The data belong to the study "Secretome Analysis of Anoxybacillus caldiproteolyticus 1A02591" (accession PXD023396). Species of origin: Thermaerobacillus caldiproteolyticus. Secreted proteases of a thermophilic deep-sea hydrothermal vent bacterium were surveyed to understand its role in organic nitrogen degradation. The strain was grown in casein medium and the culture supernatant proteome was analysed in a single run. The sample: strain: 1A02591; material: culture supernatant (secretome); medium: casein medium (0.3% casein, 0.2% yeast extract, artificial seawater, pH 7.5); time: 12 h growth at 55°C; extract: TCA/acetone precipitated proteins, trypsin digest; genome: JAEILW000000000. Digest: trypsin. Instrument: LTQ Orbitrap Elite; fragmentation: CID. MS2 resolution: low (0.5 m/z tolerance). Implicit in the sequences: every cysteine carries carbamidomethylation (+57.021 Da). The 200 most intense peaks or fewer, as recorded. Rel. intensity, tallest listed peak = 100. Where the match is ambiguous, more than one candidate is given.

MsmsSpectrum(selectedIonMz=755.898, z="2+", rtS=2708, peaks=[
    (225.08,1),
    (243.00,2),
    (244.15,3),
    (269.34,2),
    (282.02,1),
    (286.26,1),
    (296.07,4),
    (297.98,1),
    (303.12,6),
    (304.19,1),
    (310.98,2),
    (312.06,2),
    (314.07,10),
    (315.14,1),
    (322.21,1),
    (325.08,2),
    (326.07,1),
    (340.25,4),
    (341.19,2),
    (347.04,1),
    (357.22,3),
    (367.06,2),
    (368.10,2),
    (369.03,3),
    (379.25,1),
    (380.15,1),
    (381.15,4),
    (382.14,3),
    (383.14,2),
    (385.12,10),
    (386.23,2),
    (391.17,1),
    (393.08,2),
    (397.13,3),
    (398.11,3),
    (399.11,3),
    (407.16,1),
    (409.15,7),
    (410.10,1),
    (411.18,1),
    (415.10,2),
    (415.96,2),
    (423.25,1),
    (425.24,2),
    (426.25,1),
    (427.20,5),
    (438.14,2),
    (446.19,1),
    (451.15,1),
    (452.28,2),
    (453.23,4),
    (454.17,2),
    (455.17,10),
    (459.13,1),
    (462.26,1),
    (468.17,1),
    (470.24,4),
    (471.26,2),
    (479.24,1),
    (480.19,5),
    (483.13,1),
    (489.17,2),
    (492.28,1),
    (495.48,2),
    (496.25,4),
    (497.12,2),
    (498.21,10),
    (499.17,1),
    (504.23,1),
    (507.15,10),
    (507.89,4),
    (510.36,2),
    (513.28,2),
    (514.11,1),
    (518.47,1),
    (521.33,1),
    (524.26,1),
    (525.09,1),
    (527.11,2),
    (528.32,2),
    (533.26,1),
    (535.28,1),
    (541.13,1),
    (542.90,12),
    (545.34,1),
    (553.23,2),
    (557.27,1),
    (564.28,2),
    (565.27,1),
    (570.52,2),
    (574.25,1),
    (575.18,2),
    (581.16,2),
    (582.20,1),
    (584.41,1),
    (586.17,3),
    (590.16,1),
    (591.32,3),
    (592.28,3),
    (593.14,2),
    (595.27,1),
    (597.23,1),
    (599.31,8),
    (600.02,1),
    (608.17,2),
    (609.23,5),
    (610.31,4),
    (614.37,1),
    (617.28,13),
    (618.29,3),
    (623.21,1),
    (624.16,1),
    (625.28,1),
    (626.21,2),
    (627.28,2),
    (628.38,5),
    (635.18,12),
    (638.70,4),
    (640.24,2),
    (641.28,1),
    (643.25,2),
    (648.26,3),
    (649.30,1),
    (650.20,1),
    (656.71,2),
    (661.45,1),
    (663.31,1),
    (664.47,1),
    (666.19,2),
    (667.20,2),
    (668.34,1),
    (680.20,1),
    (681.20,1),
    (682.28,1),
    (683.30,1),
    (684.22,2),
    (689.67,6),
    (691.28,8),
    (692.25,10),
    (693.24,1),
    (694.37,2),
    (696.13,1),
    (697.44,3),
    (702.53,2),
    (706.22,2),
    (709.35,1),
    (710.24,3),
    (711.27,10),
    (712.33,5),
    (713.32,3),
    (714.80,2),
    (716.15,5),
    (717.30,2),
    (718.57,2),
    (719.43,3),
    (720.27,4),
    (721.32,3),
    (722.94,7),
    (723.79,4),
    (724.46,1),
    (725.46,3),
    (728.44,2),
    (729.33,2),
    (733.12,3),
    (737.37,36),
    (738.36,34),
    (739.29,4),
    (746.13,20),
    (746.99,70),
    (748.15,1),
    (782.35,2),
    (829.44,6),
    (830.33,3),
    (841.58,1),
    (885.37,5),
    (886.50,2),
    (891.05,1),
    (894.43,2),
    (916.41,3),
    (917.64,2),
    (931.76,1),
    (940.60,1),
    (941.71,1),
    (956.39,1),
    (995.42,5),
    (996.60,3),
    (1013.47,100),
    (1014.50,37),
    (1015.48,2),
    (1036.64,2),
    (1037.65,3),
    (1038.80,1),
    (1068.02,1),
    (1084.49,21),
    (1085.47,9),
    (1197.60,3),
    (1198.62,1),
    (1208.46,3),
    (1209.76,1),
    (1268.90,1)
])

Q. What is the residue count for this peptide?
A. 14 residues.

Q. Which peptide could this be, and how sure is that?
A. EIALAPSPDQADRK
Match confidence: secure, 99%

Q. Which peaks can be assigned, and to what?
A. 303.12: y2 +RK, 617.28: y5 +QAD, 829.44: y7 +PD, 916.41: y8 +S, 1013.47: y9 +P, 507.15: y9++, 1084.49: y10 +A, 542.90: y10++, 1197.60: y11 +L, 635.18: y12++ +A, 691.28: y13++ +I, 314.07: b3 +EIA, 427.20: b4 +L, 498.21: b5 +A, 894.43: b9, 1208.46: b12 +QAD, 995.42: y9-H2O, 296.07: b3-H2O, 409.15: b4-H2O, 480.19: b5-H2O, 399.11: a4, 470.24: a5, 746.99: precursor-H2O++, 410.10: b4-H2O M+1, 499.17: b5 M+1, 618.29: y5 M+1, 830.33: y7 M+1, 996.60: y9-H2O M+1, 1014.50: y9 M+1, 1085.47: y10 M+1, 1198.62: y11 M+1